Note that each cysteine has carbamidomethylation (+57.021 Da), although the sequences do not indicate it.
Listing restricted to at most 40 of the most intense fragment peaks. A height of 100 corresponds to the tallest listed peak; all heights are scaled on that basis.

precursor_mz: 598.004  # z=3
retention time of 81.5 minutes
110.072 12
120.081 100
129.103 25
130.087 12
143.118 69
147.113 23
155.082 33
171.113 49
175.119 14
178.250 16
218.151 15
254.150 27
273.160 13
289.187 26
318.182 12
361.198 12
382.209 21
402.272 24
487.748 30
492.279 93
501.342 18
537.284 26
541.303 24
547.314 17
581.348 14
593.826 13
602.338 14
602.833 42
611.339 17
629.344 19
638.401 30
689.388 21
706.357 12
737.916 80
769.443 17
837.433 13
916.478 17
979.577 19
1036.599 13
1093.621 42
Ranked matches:
  AVFPGVQGGPLMHVIAAK (0.99)
Calculated monoisotopic mass: 1790.9865 Da
Intensity explained: 81%
Bond coverage: 14 of 17
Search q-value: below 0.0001
Source protein: Serine hydroxymethyltransferase (glyA, Q2RFW7)
Species: Moorella thermoacetica
Marked peaks: y1 147.113, y2 218.151, y3 289.187, y4 402.272, y5 501.342, y6 638.401, y7 769.443, y9 979.577, y10 1036.599, y11 1093.621, y11^2 547.314, y12^2 611.339, y14^2 689.388, y15^2 737.916, y15^3 492.279, y16^3 541.303, b2 171.113, b3 318.182, y1-H2O 129.103, y1-NH3 130.087, y12-NH3^2 602.833, a2 143.118, internal PG 155.082, internal PGV 254.150, internal PGVQ 382.209, H immonium 110.072, F immonium 120.081

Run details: Sample organism: Moorella thermoacetica ATCC 39073. Proteomics of the Moorella thermoacetica-CdS photosynthetic biohybrid system, aiming to clarify electron transport, CO2 fixation and energy production. The sample: strain: ATCC 39073. The proteins were cleaved with trypsin. Instrument: Orbitrap Fusion Lumos (fragmentation by HCD).